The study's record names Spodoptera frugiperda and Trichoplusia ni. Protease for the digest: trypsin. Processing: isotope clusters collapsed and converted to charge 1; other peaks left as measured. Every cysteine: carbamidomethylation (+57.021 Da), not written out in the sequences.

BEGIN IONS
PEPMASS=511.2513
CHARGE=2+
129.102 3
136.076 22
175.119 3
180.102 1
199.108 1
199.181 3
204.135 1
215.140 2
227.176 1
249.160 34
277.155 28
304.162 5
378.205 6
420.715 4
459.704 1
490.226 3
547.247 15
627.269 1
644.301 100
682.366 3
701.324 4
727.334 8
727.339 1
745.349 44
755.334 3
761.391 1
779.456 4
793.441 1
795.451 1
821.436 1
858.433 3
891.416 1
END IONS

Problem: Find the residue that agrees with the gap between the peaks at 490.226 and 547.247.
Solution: The residue matching the gap of 57.021 is glycine (G), residue mass 57.021.

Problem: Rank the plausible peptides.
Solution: YLTPGGEER, probability 99%

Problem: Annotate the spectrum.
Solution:
y_1 175.119
y_2 304.162
y_4 490.226
y_5 547.247
y_6 644.301
y_7 745.349
y_8 858.433
b_2 277.155
b_3 378.205
y_6-NH3 627.269
y_7-H2O 727.339
y_8-H2O^2 420.715
a_2 249.160
int TP 199.108
int LT 215.140
immonium Y 136.076

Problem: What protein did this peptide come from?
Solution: Aminopeptidase (LOC113501529, A0A7E5WDK4, Trichoplusia ni), residues 206 to 214.

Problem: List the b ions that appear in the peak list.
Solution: b2 and b3.

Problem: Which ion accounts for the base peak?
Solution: The signal at m/z 644.301 corresponds to y_6, namely the last 6 residues (PGGEER), charge 1+.

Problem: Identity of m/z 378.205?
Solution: Peak at m/z 378.205, assigned b_3: the first 3 residues (YLT), charge 1+.